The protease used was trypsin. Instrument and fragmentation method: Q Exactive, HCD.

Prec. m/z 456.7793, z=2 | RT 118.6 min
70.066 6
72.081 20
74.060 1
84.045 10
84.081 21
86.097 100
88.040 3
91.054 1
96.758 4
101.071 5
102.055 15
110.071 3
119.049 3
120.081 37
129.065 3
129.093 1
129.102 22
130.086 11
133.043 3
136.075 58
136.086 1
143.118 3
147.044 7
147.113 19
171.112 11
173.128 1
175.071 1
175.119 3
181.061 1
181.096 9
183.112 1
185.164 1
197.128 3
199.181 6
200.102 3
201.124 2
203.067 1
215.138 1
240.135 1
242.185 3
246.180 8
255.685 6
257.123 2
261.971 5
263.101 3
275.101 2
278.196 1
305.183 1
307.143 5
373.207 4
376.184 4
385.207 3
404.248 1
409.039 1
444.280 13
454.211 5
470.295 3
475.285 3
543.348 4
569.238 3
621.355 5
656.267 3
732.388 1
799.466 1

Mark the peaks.
147.113  y1 +K
444.280  y4 +PSL
543.348  y5 +V
799.466  y8 +GAQ
171.112  b2 +LG
129.102  y1-H2O
130.086  y1-NH3
143.118  a2
257.123  internal GAQ
70.066  immonium P
72.081  immonium V
84.045  immonium Q-NH3
84.081  immonium K-NH3
86.097  immonium L/I
101.071  immonium Q

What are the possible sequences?
LGAQVPSLK, near certain, 98%
Probably co-isolated: LKEVLESDFC(cam)K, charge 3, m/z 456.57; its peaks: b2 242.185, y2 307.143, y3 454.211, b4 470.295, y4 569.238, y5 656.267